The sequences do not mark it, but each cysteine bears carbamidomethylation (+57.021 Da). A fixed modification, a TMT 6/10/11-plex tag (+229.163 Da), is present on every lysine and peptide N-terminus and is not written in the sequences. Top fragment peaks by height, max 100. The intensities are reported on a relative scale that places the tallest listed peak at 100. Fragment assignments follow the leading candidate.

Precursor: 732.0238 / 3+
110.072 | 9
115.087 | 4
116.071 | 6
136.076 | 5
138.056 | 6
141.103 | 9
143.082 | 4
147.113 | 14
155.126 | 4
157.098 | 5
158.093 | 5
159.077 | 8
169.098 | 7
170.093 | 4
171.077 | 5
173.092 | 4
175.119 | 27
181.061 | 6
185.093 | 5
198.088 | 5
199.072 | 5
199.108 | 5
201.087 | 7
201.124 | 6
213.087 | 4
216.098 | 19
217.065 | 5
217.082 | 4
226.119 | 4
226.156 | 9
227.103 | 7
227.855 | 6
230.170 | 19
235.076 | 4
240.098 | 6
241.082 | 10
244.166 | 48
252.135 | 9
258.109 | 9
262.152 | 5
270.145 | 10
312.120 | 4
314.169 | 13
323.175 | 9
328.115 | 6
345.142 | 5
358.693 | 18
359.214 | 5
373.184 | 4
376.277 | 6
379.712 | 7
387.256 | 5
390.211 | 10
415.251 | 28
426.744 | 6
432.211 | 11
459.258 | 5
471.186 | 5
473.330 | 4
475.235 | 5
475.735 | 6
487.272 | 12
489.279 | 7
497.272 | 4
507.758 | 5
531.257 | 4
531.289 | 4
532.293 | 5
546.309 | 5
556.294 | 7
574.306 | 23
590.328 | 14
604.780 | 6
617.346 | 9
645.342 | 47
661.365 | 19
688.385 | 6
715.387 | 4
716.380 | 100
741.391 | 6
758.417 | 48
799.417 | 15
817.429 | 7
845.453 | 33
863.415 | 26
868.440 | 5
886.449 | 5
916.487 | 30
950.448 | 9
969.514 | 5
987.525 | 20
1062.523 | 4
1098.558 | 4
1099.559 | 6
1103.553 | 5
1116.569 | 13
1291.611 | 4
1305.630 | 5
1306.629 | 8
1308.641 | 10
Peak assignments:
- y1 +R, 175.119
- y2 +S, 262.152
- y3 +Q, 390.211
- y4 +V, 489.279
- y5 +T, 590.328
- y6 +A, 661.365
- y7 +P, 758.417
- y7^2, 379.712
- y8 +S, 845.453
- y9 +A, 916.487
- y10 +A, 987.525
- y11 +E, 1116.569
- b1 +E, 359.214
- b2 +Q, 487.272
- b3 +S, 574.306
- b4 +A, 645.342
- b5 +A, 716.380
- b6 +M[Oxidation], 863.415
- b7 +S, 950.448
- y1-NH3, 158.093
- y3-NH3, 373.184
- y7-NH3, 741.391
- y10-H2O, 969.514
- y11-H2O, 1098.558
- b3-H2O, 556.294
- b6-CH4SO, 799.417
- b7-CH4SO, 886.449
- a3, 546.309
- a4, 617.346
- a5, 688.385
- internal AA-CO, 115.087
- internal PA-CO, 141.103
- internal AA, 143.082
- internal SP-CO, 157.098
- internal SA, 159.077
- internal PA, 169.098
- internal AT, 173.092
- internal SP, 185.093
- internal QS-H2O, 198.088
- internal EA, 201.087
- internal TV, 201.124
- internal QS, 216.098
- internal M[Oxidation]S-H2O, 217.065
- internal M[Oxidation]S, 235.076
- internal QE-H2O, 240.098
- internal PAT-H2O, 252.135
- internal QE, 258.109
- internal PAT, 270.145
- internal SQE, 345.142
- internal PATVQ, 497.272
- whole tag, 230.170
Best hit: EQSAAM[Oxidation]SQEAASPATVQSR
Confidence: 99%
Chemical formula: C85[13C]4H149N26[15N]O35S; Theoretical neutral mass: 2193.0535 Da; Precursor error: -1.8 ppm; Intensity explained: 65%; Bond coverage: 18 of 18; Order not shown by the fragments: none

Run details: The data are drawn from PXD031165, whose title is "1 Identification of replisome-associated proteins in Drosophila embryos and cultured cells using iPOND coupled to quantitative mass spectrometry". This sample is of Drosophila melanogaster origin. Recorded for this sample: extract: iPOND streptavidin pull-down of EdU-labelled nascent chromatin; multiplexed conditions: EdU pulse and thymidine chase replicates. The peptides result from digestion with trypsin. Precursors were fragmented using HCD.